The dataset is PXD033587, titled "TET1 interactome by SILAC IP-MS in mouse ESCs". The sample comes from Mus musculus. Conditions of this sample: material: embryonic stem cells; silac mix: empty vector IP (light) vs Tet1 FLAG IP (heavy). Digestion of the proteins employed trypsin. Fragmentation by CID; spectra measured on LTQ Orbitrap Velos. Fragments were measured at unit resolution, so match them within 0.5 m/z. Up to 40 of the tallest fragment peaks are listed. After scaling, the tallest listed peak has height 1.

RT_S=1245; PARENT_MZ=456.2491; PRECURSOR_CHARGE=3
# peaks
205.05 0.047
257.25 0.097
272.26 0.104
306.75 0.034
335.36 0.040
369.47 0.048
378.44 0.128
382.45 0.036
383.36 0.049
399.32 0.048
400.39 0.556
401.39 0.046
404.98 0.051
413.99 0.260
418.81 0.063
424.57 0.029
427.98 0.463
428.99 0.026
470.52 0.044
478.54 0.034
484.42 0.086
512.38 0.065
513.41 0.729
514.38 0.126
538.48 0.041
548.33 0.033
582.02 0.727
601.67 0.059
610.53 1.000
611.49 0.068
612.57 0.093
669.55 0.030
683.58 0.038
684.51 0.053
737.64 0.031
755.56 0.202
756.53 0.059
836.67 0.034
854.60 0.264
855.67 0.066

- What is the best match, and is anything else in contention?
  FGSR(+10.01)PEAVIQSR(+10.01)
ID confidence: confident

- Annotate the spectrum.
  {"610.53": "y(11)++", "513.41": "y(4)", "582.02": "y(10)++", "400.39": "y(3)", "427.98": "b(8)++", "854.60": "b(8)", "755.56": "b(7)", "378.44": "b(7)++", "514.38": "y(4) isotope", "272.26": "y(2)", "257.25": "y(4)++", "612.57": "y(5)", "484.42": "b(9)++", "855.67": "b(8) isotope", "756.53": "b(7) isotope", "684.51": "b(6)", "383.36": "y(3)-NH3", "401.39": "y(3) isotope", "683.58": "y(6)", "836.67": "b(8)-H2O"}